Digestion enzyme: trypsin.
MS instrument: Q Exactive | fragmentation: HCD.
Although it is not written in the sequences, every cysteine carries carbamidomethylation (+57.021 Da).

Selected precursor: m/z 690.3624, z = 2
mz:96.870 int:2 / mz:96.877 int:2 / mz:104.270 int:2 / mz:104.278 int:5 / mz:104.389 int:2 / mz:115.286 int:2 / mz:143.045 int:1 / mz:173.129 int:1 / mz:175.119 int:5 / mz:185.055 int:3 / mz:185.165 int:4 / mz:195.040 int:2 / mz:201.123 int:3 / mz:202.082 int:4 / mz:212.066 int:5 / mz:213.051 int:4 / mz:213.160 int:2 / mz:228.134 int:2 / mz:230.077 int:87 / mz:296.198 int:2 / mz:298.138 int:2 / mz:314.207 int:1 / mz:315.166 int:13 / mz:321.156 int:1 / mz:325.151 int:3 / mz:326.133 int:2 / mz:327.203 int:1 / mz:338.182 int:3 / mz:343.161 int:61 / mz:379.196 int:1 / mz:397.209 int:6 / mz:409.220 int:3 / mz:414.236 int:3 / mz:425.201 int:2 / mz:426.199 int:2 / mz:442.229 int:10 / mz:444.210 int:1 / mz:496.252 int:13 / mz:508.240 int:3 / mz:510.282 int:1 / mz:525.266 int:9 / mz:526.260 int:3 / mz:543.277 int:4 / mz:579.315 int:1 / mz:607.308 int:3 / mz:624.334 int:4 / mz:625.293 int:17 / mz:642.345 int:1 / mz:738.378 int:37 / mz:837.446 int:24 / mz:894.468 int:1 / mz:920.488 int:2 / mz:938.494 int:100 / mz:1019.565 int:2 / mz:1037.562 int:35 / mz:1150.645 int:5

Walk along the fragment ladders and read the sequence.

The precursor, m/z 690.3624 with charge state 2+, has neutral mass 1378.710 Da.

In the y series, reading runs from the C-terminus and begins at water plus a proton (19.018):
y1 175.119: +156.101 = R
y2 338.182: +163.063 = Y
y3 409.220: +71.038 = A
y4 496.252: +87.032 = S
y5 625.293: +129.041 = E
y6 738.378: +113.085 = L/I
y7 837.446: +99.068 = V
y8 938.494: +101.048 = T
y9 1037.562: +99.068 = V
y10 1150.645: +113.083 = L/I
The last y ion falls 229.07 short of MH+, which corresponds to maybe D + N; order not shown

Stepping through the b ions from the N-terminus, beginning from a proton (1.007):
b2 230.077: +229.070 = maybe D + N; order not shown
b3 343.161: +113.084 = L/I
b4 442.229: +99.068 = V
b5 543.277: +101.048 = T
b6 642.345: +99.068 = V

Putting the steps together: {229.070}LVTVLESAYR. This is not a full sequence. I and L are not distinguished.

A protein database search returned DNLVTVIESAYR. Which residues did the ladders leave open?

DN weighs 229.070, for the gap of 229.070.
Peptide mass: 1378.709 Da (calculated).

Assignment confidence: 99%
Fragment matches: internal VT-CO 173.129; y1+ 175.119; internal LV-CO 185.165; internal VT 201.123; a2+ 202.082; b2-H2O+ 212.066; b2-NH3+ 213.051; internal LV 213.160; internal NL 228.134; b2+ 230.077; internal LVT-H2O 296.198; internal LVT 314.207; a3+ 315.166; y2-NH3+ 321.156; b3-H2O+ 325.151; b3-NH3+ 326.133; internal NLV 327.203; y2+ 338.182; b3+ 343.161; y3+ 409.220; a4+ 414.236; b4-NH3+ 425.201; b4+ 442.229; y4+ 496.252; y9-H2O++ 510.282; b5-H2O+ 525.266; b5+ 543.277; b6-H2O+ 624.334; y5+ 625.293; b6+ 642.345; y6+ 738.378; y7+ 837.446; y8-H2O+ 920.488; y8+ 938.494; y9+ 1037.562; y10+ 1150.645